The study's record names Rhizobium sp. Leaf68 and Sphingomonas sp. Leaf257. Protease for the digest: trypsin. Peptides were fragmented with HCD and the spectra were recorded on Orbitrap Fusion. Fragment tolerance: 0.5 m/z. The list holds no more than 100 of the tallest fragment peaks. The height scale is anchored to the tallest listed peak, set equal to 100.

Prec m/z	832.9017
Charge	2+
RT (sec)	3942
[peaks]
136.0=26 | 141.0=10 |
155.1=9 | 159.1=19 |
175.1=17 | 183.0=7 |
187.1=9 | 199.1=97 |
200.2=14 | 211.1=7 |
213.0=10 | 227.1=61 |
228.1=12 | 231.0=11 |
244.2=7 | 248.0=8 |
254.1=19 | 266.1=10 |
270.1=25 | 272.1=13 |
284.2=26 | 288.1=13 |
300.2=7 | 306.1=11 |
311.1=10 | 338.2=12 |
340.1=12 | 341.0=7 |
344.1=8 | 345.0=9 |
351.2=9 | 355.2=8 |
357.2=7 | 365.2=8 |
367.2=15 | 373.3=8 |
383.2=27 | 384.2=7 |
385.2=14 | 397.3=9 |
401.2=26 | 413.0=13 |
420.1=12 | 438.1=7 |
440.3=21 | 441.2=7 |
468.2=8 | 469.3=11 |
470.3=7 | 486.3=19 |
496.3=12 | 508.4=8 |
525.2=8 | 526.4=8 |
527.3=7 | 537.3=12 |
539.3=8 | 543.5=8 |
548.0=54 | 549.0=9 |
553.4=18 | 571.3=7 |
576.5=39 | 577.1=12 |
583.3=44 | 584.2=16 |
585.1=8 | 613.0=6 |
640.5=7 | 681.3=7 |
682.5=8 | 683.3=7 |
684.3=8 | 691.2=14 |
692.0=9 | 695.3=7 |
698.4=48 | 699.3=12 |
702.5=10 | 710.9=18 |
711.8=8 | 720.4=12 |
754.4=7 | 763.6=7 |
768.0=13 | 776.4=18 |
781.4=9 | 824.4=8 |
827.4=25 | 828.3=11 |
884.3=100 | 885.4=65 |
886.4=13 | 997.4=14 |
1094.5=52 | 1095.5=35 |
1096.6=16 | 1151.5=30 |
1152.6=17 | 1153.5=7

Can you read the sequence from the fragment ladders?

From precursor m/z 832.9017 and charge 2+, the neutral mass comes to 1663.789 Da.

y-ion ladder, read starting at the C-terminus, from H2O plus a proton (19.018):
y1 175.1: +156.1 = R
y2 306.1: +131.0 = M
y3 420.1: +114.0 = N
y4 583.3: +163.2 = Y
y5 698.4: +115.1 = D
y6 827.4: +129.0 = E
y7 884.3: +56.9 = G
y8 997.4: +113.1 = L/I
y9 1094.5: +97.1 = P
y10 1151.5: +57.0 = G
The whole peptide (MH+) lies 513.3 above the last y ion, matching an unassigned stretch

With a proton (1.007) as the starting point, the b ladder from the N-terminus reads:
b2 227.1: +226.1 = a gap, perhaps E + P, or L/I + L/I
b3 284.2: +57.1 = G
b4 385.2: +101.0 = T
b? 571.3: +186.1 = a gap, perhaps W, or A + D, or E + G, or S + V
b? 781.4: +210.1 = a gap, perhaps L/I + P

The complement of y 1151.5 lies 129.1 from b 385.2: E

Partial sequence: [226.1 Da]GTEGPLGEDYNMR. Each L may be isoleucine.

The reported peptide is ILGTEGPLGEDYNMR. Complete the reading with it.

IL weighs 226.168, for the gap of 226.1.
Peptide mass: 1663.788 Da (calculated).

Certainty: 99%
Assigned peaks: 136.0 [imm(Y)], 175.1 [y(1)], 199.1 [a(2)], 227.1 [b(2)], 266.1 [b(3)-H2O], 284.2 [b(3)], 288.1 [y(2)-H2O], 306.1 [y(2)], 357.2 [a(4)], 367.2 [b(4)-H2O], 385.2 [b(4)], 420.1 [y(3)], 486.3 [a(5)], 496.3 [b(5)-H2O], 548.0 [y(9)(2+)], 553.4 [b(6)-H2O], 571.3 [b(6)], 576.5 [y(10)(2+)], 583.3 [y(4)], 584.2 [y(4) M+1], 681.3 [y(5)-NH3], 698.4 [y(5)], 699.3 [y(5) M+1], 763.6 [b(8)-H2O], 776.4 [y(14)(2+)], 781.4 [b(8)], 827.4 [y(6)], 828.3 [y(6) M+1], 884.3 [y(7)], 885.4 [y(7) M+1], 997.4 [y(8)], 1094.5 [y(9)], 1095.5 [y(9) M+1], 1151.5 [y(10)], 1152.6 [y(10) M+1]